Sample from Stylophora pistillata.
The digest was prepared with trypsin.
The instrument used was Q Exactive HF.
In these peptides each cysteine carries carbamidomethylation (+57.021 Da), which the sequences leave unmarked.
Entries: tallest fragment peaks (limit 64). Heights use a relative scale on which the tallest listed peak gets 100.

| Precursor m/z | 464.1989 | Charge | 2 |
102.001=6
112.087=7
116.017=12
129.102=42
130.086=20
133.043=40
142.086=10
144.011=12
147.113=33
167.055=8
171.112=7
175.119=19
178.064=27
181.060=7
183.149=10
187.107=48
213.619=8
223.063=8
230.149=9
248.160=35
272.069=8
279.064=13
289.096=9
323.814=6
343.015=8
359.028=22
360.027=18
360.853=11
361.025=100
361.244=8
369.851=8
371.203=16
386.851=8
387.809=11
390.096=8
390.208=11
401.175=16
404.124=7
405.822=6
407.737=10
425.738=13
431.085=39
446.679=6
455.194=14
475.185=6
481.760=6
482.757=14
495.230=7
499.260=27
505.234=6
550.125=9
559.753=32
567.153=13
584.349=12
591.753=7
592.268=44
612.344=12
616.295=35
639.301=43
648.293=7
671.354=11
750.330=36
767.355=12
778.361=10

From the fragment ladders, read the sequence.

The neutral mass calculated from the precursor m/z 464.1989 and charge 2+ is 926.383 Da.

y series, C-terminal end first, starting from the mass of water plus a proton (19.018):
y1 147.113: +128.095 = K
y2 248.160: +101.047 = T
y3 361.244: +113.084 = L/I
y5 639.301: +278.057 = a gap consistent with M + M(+15.99)
y6 767.355: +128.054 = Q
End of the y ladder to MH+: 160.04 = C(+57.02)

Reading the b ions from the N-terminus, with a proton (1.007) as the start:
b2 289.096: +288.089 = a gap consistent with C(+57.02) + Q
b3 404.124: +115.028 = D
b4 567.153: +163.029 = M(+31.99)
Last b -> MH+ - H2O (whole peptide): 342.23 = a stretch that the mass alone does not identify

So the match is CQDM[+31.9898]ITK, and its mass works out to 926.384 Da. The masses do not tell L from I, so that choice is not read from the ladders.

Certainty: high
Fragment annotation:
m/z 639.301: y5
m/z 129.102: y1-H2O
m/z 133.043: a1
m/z 750.330: y6-NH3
m/z 248.160: y2
m/z 147.113: y1
m/z 130.086: y1-NH3
m/z 455.194: p-H2O^2
m/z 567.153: b4
m/z 767.355: y6
m/z 550.125: b4-NH3
m/z 289.096: b2
m/z 230.149: y2-H2O
m/z 361.244: y3
m/z 272.069: b2-NH3
m/z 404.124: b3